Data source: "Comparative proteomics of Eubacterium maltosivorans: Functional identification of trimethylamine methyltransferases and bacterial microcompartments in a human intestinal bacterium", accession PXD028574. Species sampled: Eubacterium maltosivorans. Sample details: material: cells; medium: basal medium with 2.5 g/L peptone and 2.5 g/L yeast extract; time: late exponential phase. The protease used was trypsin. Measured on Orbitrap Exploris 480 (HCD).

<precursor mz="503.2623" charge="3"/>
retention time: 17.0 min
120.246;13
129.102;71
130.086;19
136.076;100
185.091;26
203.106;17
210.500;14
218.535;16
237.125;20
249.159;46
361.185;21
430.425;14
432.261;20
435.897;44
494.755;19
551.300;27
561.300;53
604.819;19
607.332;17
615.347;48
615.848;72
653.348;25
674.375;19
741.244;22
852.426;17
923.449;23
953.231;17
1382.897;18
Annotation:
y3+ +GER	361.19
y7+	852.43
y10++ +VVA	561.30
y11++ +S	604.82
y12++ +P	653.35
y12+++	435.90
b2+ +TT	203.11
b2-H2O+	185.09
Peptide matches:
1) TTPSVVAFTKDGER - 0.90
Chemical formula: C65H106N18O23; Calculated mass: 1506.7678 Da; Mass error: -1.8 ppm; Backbone bonds with an ion: 5 of 13; Protein match: Chaperone protein DnaK (dnaK, A0A4P9CEY8); Precursor neutral mass: 1506.765 Da